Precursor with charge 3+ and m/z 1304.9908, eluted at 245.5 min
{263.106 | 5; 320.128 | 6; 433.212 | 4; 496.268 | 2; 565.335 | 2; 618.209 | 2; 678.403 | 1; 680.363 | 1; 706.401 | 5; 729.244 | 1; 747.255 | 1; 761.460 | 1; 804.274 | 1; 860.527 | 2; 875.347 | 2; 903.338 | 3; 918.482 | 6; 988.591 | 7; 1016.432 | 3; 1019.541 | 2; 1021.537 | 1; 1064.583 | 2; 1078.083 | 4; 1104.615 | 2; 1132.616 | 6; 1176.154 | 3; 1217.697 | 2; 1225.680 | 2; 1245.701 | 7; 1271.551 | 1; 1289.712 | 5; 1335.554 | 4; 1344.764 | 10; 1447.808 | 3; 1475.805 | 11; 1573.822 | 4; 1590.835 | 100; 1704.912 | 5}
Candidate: RGPANPLPDTIIVMDPKPEIPVVQPEEM(+15.99)DEGVLGPM(+15.99) (90%)
Modified residues: oxidation on M28 and oxidation on M36 | Chemical formula: C171H278N42O56S3 | Precursor error: +3.7 ppm | Matched intensity: 87% | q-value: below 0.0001 | Neutral mass: 3911.951 Da | Order not fixed by the main ion series: R1-N5, P6-L7, P8-D9, P16-E19, P21-V22, P25-V32, P35-M36
Assigned peaks:
b15	1590.835
b14	1475.805
b13	1344.764
b12	1245.701
b11	1132.616
b9	918.482
y3	320.128
b7	706.401
y2	263.106
b24++	1289.712
y12	1335.554
b20++	1078.083
y4	433.212
b15-NH3	1573.822
a14	1447.808
b22++	1176.154
a12	1217.697
a11	1104.615
b23++	1225.680
b10	1019.541
internal-PKPEI	565.335
b5	496.268
internal-PEEM(+15.99)D	618.209
y12-CH4SO	1271.551
a7	678.403
internal-PEEM(+15.99)DE	747.255
b19++	1021.537

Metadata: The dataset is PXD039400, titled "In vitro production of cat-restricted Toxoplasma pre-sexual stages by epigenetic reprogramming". The study covers Homo sapiens and Toxoplasma gondii RH. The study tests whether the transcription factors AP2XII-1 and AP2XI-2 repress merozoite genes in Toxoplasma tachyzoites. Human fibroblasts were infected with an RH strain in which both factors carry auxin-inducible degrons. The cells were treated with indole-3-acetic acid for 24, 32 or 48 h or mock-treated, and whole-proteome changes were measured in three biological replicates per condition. Experimental condition: strain: RH AP2XII-1 mAID / AP2XI-2 mAID; material: infected human foreskin fibroblast cells; genotype: AP2XII-1 and AP2XI-2 conditional double knockdown (auxin-inducible degron); treatment: indole-3-acetic acid (AP2 depletion); time: 48 h; medium: DMEM with 10% fetal bovine serum. Enzyme: trypsin. Analysis was carried out on Q Exactive HF.